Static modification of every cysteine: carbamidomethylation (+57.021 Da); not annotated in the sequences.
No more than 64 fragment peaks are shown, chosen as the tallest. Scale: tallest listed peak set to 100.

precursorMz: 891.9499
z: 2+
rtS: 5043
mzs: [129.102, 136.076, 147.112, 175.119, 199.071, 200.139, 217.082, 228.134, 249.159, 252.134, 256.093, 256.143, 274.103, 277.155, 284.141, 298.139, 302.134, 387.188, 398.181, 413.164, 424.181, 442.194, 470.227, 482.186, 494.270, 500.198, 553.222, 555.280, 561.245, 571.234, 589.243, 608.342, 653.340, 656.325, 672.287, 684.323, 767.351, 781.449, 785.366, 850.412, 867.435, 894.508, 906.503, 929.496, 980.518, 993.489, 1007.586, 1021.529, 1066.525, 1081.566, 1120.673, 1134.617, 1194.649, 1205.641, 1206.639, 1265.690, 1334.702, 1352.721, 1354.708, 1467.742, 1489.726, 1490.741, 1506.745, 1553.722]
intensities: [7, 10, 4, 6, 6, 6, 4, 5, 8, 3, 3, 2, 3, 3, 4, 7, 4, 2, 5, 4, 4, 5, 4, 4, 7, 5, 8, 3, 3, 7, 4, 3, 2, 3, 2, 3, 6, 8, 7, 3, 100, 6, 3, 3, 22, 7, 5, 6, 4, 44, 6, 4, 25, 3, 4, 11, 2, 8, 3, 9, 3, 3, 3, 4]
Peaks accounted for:
y1 175.12
y4 494.27
y7 867.44
y8 980.52
y9 1081.57
y10 1194.65
y11 1265.69
y12 1352.72
y13 1467.74
b2 217.08
b6 589.24
y7-17 850.41
y12-18 1334.70
b2-18 199.07
b3-18 298.14
b4-18 413.16
b5-18 500.20
b6-18 571.23
b7-18 684.32
b8-18 785.37
internal-DSA-18 256.09
internal-DSA 274.10
internal-SVD 302.13
internal-DSAL 387.19
Suggested sequence: ESVDSALTIPFEATFR, 0.99
Modifications: none
Mass error: +0.9 ppm
Bonds covered: 10 of 15
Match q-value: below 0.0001
Observed mass: 1781.885 Da
Residues the ladder does not order: E1-S2, P10-E12, A13-F15
Another precursor seems to contribute: KEPVGVVGQIIPWNYPIMM(ox)TAWK, 3+, precursor 891.80. Ions: y1 147.11, b9 894.51, y8 993.49, b10 1007.59, b11 1120.67, y12 1553.72

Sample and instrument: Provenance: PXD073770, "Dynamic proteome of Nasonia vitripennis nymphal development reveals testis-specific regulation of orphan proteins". This sample is of Nasonia vitripennis origin. Proteins were cut into peptides with trypsin. The data come from Q Exactive HF.